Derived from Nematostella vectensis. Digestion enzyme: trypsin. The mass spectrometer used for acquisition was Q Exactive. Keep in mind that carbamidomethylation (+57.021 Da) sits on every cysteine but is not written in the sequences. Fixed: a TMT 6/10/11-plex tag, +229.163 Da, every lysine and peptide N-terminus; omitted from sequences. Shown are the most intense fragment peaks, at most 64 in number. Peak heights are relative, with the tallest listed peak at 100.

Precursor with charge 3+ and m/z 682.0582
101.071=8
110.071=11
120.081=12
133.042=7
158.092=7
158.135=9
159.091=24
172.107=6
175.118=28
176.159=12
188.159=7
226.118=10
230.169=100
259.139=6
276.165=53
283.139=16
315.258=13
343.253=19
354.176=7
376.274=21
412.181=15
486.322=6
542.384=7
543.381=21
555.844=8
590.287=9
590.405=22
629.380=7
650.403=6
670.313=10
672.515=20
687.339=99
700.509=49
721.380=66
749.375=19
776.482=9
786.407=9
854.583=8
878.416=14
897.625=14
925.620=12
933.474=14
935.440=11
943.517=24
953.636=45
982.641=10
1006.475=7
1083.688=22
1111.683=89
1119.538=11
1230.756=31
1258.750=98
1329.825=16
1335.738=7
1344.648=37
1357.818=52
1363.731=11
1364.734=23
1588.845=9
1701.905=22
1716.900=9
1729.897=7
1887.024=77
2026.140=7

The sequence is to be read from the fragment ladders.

Precursor m/z 682.0582, charge 3+, neutral mass 2043.153 Da.

y ladder from the C-terminus, baseline water + proton = 19.018:
y1 175.118: +156.100 = R
y2 276.165: +101.047 = T
y? 590.287: +314.122 = possibly Q + W (order not shown)
y? 687.339: +97.052 = P
y? 786.407: +99.068 = V
y? 933.474: +147.067 = F
y? 1119.538: +186.064 = possibly W, or A + D, or E + G (order not shown)
y? 1344.648: +225.110 = possibly P + Q (order not shown)
y? 1701.905: +357.257 = K(+229.16)
Gap from the last y ion to MH+: 342.26 = L/I with the terminal +229.16

b series, N-terminal end first, starting from the mass of a proton (1.007):
b1 343.253: +342.246 = L/I with the terminal +229.16
b2 700.509: +357.256 = K(+229.16)
b4 854.583: +154.074 = possibly G + P (order not shown)
b5 925.620: +71.037 = A
b6 982.641: +57.021 = G
b7 1111.683: +129.042 = E
b8 1258.750: +147.067 = F
b9 1357.818: +99.068 = V

Reading, N- to C-terminus: LK[154.074]AGEFVP[314.122]TR (unresolved stretches are given as masses). L stands for leucine or isoleucine, which have the same mass.

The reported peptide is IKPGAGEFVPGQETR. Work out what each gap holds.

154.074 Da is PG, whose residues add up to 154.074.
314.122 Da is GQE, whose residues add up to 314.123.
Total: 2043.152 Da calculated, 2043.153 Da from the precursor.

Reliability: confident
Assignments:
Imm-Q: 101.071
Imm-F: 120.081
y1-NH3: 158.092
y1: 175.118
PGA internal: 226.118
intact tag: 230.169
y2-NH3: 259.139
y2: 276.165
PGQ internal: 283.139
a1: 315.258
b1: 343.253
PGQE internal: 412.181
y5: 590.287
y6-NH3: 670.313
a2: 672.515
y6: 687.339
b2: 700.509
y7: 786.407
b4: 854.583
a5: 897.625
b5: 925.620
y8: 933.474
b6: 982.641
a7: 1083.688
b7: 1111.683
y10: 1119.538
a8: 1230.756
b8: 1258.750
a9: 1329.825
y13: 1344.648
b9: 1357.818
y14: 1701.905